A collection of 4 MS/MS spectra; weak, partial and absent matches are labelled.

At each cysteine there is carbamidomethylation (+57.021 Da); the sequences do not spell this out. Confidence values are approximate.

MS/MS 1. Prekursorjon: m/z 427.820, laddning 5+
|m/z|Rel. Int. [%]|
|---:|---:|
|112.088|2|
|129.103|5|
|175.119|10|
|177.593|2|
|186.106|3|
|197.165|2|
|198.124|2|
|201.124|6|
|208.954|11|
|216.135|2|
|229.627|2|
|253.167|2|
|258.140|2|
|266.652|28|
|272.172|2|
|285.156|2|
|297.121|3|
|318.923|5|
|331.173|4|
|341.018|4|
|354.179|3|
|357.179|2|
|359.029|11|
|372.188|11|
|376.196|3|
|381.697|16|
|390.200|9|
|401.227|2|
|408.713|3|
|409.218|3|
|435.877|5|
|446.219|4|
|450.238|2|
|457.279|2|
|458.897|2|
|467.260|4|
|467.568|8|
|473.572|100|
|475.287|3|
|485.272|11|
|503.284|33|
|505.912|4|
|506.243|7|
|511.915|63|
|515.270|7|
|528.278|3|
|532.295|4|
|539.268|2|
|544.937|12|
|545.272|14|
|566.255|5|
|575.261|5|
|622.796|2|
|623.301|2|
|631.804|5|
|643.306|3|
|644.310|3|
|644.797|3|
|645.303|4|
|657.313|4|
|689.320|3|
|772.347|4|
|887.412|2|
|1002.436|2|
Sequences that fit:
1. KSSSLVDIREEETEGGSRR	0.99
Cleavages seen: 12 of 18
Source protein: Alsin (ALS2, Q96Q42)
Taxon: Homo sapiens
Marked peaks:
ion	m/z
y12^3	473.57
y13^3	511.92
b5	503.28
y5^2	266.65
y7^2	381.70
y14^3 iso1	545.27
y14^3	544.94
b4-18	372.19
b5-18	485.27
y1	175.12
b4	390.20
y5-17	515.27
internal-SL	201.12
y10^2	575.26
y10-18^2	566.26
y11^3	435.88
y8^2	446.22
y6^2	331.17
y5	532.30
y11-17^2 iso1	645.30
internal-IREE	528.28
y6-17	644.31
y11-17^2	644.80
a5	475.29
b2	216.14
y5-17^2	258.14
b3-18	285.16
Imm-R-17	112.09
b2-18	198.12
y3-17	401.23
y4-17^2	229.63

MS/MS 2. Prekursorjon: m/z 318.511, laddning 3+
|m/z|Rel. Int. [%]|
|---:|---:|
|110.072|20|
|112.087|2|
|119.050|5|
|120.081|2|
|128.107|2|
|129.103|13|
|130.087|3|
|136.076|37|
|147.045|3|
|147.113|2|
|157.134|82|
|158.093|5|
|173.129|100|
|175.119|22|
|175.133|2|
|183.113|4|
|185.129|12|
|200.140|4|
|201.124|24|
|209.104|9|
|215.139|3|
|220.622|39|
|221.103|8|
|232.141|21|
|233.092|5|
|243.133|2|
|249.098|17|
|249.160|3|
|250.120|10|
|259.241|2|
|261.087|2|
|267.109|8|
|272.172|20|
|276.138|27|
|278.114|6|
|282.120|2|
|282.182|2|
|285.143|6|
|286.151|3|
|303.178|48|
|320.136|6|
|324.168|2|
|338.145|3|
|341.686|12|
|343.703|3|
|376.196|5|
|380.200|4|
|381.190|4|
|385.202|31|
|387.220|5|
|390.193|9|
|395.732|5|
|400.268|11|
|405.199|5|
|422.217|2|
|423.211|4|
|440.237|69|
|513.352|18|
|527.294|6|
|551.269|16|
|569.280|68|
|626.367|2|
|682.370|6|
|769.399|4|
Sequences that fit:
1. ALSLQ(deam)HAGR	0.99
Cleavages seen: 7 of 8
Source protein: Alsin (ALS2, Q96Q42)
Taxon: Homo sapiens
Marked peaks:
ion	m/z
internal-LS-28	173.13
a2	157.13
y4	440.24
y5	569.28
y3	303.18
y4^2	220.62
y7^2	385.20
internal-LS	201.12
y1	175.12
y2	232.14
Imm-H	110.07
b2	185.13
y6^2	341.69
internal-HA	209.10
internal-Q(deam)H	267.11
y6	682.37
y5^2	285.14
y1-17	158.09
y7-18^2	376.20
internal-LS-18	183.11
y7	769.40
y4-17	423.21
internal-LQ(deam)-28	215.14
y3-17	286.15
internal-Q(deam)HA	338.15
Imm-R-17	112.09
internal-LQ(deam)	243.13

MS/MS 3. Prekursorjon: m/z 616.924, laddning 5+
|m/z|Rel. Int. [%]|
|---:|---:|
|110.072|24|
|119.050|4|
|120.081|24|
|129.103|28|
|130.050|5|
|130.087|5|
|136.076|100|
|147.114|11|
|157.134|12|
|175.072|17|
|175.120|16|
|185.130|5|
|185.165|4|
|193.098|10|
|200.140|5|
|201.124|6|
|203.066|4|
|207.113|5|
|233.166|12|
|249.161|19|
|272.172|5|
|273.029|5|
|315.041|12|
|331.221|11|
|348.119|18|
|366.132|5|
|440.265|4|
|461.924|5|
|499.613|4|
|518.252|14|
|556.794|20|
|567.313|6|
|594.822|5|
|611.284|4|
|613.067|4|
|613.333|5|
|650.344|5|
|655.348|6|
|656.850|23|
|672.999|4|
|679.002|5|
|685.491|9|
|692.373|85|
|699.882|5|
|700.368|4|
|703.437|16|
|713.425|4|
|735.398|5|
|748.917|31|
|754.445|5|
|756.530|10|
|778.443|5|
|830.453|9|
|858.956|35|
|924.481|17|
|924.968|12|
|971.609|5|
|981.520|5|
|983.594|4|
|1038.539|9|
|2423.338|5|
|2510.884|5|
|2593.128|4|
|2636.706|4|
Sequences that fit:
1. DSYLALVDKNIMGYIASLHELATTERR selected as M+1	0.55
2. DSYLALVDKN(deam)IMGYIASLHELATTERR	0.35
Source protein: Alsin (ALS2, Q96Q42)
Taxon: Homo sapiens
Marked peaks (top candidate):
ion	m/z
Imm-Y	136.08
y12^2	692.37
y15^2	858.96
y13^2	748.92
Imm-H	110.07
y11^2	656.85
y9^2	556.79
b3-18	348.12
a2	175.07
y16^2	924.48
y1	175.12
internal-LA-28	157.13
y2	331.22
y14^2	830.45
internal-SL	201.12
internal-LA	185.13
y10^2	613.33
y12^3	461.92
b3	366.13
y13^3	499.61
b2	203.07

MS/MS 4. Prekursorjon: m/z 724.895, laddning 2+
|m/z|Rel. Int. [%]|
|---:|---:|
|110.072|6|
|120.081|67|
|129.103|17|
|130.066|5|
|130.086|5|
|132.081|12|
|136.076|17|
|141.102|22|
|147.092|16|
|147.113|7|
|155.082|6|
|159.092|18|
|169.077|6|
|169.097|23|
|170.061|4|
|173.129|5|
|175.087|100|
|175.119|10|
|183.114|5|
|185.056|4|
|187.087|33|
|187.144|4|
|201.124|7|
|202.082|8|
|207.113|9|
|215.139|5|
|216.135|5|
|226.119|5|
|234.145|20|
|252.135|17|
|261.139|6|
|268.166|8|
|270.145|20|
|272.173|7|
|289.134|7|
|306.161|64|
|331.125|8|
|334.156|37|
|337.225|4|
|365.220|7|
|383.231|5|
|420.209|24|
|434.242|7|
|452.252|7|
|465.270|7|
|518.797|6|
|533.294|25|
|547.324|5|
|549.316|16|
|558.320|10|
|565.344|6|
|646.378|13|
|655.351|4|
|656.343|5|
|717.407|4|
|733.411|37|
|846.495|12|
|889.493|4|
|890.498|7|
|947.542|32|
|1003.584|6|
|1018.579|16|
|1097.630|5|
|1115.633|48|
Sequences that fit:
1. FWPATLSILGESK	0.99
Cleavages seen: 10 of 12
Source protein: Alsin (ALS2, Q96Q42)
Taxon: Homo sapiens
Marked peaks:
ion	m/z
Imm-F	120.08
a2	306.16
y11	1115.63
b2	334.16
y7	733.41
y9	947.54
y5	533.29
y4	420.21
internal-PA	169.10
internal-PA-28	141.10
internal-PAT	270.15
y2	234.15
Imm-W	159.09
internal-PAT-18	252.14
y1-18	129.10
y10	1018.58
y11-18^2	549.32
y6	646.38
y8	846.50
y11^2	558.32
y9-18^2	465.27
internal-LS	201.12
y1	147.11
internal-TL	215.14
internal-PATL	383.23
internal-LS-18	183.11
y1-17	130.09
y11-18	1097.63
internal-LS-28	173.13
y2-18	216.14
internal-TL-28	187.14

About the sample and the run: organism=Homo sapiens. The enzyme used for digestion was trypsin. The fragmentation method was HCD.